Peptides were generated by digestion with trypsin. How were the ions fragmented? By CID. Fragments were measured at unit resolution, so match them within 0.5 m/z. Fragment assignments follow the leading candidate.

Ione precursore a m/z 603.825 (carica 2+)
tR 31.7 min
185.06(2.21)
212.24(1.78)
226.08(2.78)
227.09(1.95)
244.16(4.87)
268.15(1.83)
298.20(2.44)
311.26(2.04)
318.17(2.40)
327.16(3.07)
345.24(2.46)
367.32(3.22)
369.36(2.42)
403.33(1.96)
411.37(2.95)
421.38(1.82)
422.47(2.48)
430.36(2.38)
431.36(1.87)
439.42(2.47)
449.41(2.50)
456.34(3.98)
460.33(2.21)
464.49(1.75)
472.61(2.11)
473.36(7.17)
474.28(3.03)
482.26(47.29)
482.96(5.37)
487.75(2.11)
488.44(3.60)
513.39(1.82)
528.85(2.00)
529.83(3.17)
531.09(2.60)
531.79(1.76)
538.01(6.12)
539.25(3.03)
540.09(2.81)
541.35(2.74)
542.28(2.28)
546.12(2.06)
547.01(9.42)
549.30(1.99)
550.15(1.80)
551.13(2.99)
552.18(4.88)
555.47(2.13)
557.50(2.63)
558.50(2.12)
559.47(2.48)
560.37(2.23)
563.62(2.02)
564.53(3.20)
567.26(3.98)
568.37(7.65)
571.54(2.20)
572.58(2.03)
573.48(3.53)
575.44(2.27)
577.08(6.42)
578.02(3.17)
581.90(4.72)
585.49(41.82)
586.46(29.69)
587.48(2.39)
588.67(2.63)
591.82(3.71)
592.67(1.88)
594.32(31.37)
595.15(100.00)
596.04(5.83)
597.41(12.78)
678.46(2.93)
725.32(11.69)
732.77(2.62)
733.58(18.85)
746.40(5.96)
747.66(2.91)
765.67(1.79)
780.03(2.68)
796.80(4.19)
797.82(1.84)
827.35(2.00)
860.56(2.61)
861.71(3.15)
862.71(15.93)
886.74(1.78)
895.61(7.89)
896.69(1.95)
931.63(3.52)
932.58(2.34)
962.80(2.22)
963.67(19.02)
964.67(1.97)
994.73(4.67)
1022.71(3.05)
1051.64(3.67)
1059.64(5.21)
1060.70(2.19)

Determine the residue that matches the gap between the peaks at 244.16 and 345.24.
The step is 101.08; threonine (T) has residue mass 101.05 and matches it.

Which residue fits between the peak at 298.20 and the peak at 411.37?
The gap amounts to 113.17; the matching residue is leucine or isoleucine (L/I) at residue mass 113.08.

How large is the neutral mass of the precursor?
Take the m/z, subtract 1.00728, multiply what remains by 2, and you get 1205.635 Da.

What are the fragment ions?
y1 +R(+10.01) at 185.06; y2 +I at 298.20; y3 +L at 411.37; y4 +A at 482.26; y5 +D at 597.41; y6 +K(+8.01) at 733.58; y7 +E at 862.71; y8 +T at 963.67; y9++ +E at 547.01; b2 +NE at 244.16; b3 +T at 345.24; b6 +EK(+8.01)D at 725.32; b9 +ALI at 1022.71; b2-H2O at 226.08; b3-H2O at 327.16; b4-H2O at 456.34; precursor-H2O++ at 595.15; y8 isotope at 964.67

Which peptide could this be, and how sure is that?
NETEK(+8.01)DALIR(+10.01)
Probability: 99%
Close rivals: none